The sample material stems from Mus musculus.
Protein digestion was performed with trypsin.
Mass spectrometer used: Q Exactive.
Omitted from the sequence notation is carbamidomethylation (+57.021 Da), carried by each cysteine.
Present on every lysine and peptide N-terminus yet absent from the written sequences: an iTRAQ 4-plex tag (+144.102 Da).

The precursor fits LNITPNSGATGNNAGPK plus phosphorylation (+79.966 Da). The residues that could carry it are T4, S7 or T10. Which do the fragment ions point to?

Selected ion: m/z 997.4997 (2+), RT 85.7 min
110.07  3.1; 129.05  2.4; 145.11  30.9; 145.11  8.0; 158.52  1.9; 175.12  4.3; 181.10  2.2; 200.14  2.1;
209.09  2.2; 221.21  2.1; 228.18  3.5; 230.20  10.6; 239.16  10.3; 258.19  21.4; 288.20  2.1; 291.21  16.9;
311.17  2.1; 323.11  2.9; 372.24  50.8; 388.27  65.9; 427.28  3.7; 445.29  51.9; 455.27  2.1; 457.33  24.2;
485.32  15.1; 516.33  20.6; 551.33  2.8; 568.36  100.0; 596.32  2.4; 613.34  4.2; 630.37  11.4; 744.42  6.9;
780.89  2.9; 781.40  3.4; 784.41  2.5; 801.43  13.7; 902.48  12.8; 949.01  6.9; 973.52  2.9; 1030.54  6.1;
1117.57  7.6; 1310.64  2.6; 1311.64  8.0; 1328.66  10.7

The site of modification is T4; the peptide is LNIT[+79.9663]PNSGATGNNAGPK. A fit to y11 at 1117.57 and y13 at 1328.66 is obtained with T4 and not with S7. T4, not T10, is consistent with y8 at 902.48, y11 at 1117.57 and y13 at 1328.66.

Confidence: confident, 99%
Fragment matches:
| m/z | ion |
|---|---|
| 145.11 | cleaved tag |
| 230.20 | a1 |
| 258.19 | b1 |
| 291.21 | y1 |
| 372.24 | b2 |
| 388.27 | y2 |
| 427.28 | y3-H2O |
| 445.29 | y3 |
| 457.33 | a3 |
| 485.32 | b3 |
| 516.33 | y4 |
| 568.36 | b4-H3PO4 |
| 613.34 | y5-NH3 |
| 630.37 | y5 |
| 744.42 | y6 |
| 784.41 | y7-NH3 |
| 801.43 | y7 |
| 902.48 | y8 |
| 973.52 | y9 |
| 1030.54 | y10 |
| 1117.57 | y11 |
| 1311.64 | y13-NH3 |
| 1328.66 | y13 |